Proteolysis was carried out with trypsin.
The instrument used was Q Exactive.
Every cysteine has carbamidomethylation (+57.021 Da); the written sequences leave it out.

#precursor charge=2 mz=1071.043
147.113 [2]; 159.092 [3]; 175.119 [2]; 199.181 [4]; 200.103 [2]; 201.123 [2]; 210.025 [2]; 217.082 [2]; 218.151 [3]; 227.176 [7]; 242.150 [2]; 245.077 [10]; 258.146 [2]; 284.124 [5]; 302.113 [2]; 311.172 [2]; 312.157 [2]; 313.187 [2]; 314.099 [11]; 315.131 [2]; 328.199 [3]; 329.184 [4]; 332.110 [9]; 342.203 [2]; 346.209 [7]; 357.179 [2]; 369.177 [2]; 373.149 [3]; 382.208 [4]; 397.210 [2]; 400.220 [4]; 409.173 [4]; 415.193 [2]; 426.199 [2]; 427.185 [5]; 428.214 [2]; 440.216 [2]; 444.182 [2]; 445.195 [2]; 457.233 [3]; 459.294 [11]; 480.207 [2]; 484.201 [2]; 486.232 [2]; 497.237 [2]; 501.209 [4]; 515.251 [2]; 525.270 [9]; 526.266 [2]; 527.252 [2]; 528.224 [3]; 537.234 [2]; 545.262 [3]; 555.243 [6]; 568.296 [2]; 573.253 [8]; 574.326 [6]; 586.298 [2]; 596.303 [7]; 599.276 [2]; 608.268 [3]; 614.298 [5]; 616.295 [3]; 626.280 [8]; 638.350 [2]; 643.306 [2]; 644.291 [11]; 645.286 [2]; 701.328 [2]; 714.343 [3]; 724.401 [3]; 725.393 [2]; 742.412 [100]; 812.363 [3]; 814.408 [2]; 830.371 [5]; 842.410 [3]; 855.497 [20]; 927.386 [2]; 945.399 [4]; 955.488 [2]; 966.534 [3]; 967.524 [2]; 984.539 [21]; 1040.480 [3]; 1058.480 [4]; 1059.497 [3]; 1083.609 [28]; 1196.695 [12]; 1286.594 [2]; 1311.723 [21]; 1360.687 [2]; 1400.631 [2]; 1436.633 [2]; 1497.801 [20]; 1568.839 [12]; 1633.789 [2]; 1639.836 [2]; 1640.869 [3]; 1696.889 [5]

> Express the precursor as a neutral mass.
Taking the proton mass 1.00728 off the m/z and then multiplying by 2 gives 2140.071 Da.

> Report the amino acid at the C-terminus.
Lysine, written K.

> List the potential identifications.
DESLGAAWDIVEIPADLQAK 99%

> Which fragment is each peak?
y1+ 147.113; Imm-W 159.092; int(QA) 200.103; y2-NH3+ 201.123; a2+ 217.082; y2+ 218.151; int(LQ) 242.150; b2+ 245.077; int(SLG) 258.146; int(PAD) 284.124; int(WD) 302.113; int(LQA) 313.187; b3-H2O+ 314.099; y3-H2O+ 328.199; y3-NH3+ 329.184; b3+ 332.110; int(IVE) 342.203; y3+ 346.209; int(DLQ) 357.179; int(AWD) 373.149; int(IPAD) 397.210; b4-H2O+ 427.185; int(ADLQ) 428.214; b4+ 445.195; int(DIVE) 457.233; y4+ 459.294; b5-H2O+ 484.201; int(PADLQ) 525.270; a6+ 545.262; b6-H2O+ 555.243; b6+ 573.253; y5+ 574.326; int(PADLQA) 596.303; a7+ 616.295; b7-H2O+ 626.280; b7+ 644.291; y7-H2O+ 724.401; y7+ 742.412; b8-H2O+ 812.363; b8+ 830.371; y8+ 855.497; b9-H2O+ 927.386; b9+ 945.399; y9-H2O+ 966.534; y9+ 984.539; b10-H2O+ 1040.480; b10+ 1058.480; y10+ 1083.609; y11+ 1196.695; b12+ 1286.594; y12+ 1311.723; y13+ 1497.801; y14+ 1568.839; y16+ 1696.889

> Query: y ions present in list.
y1, y2, y3, y4, y5, y7, y8, y9, y10, y11, y12, y13, y14 and y16.

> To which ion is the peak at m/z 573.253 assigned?
The ion b6+ gives the peak at m/z 573.253; it corresponds to the first 6 residues (DESLGA), charge 1+.

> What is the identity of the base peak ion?
For m/z 742.412, the assignment is y7+: the last 7 residues (PADLQAK), charge 1+.

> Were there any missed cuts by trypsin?
No site was missed.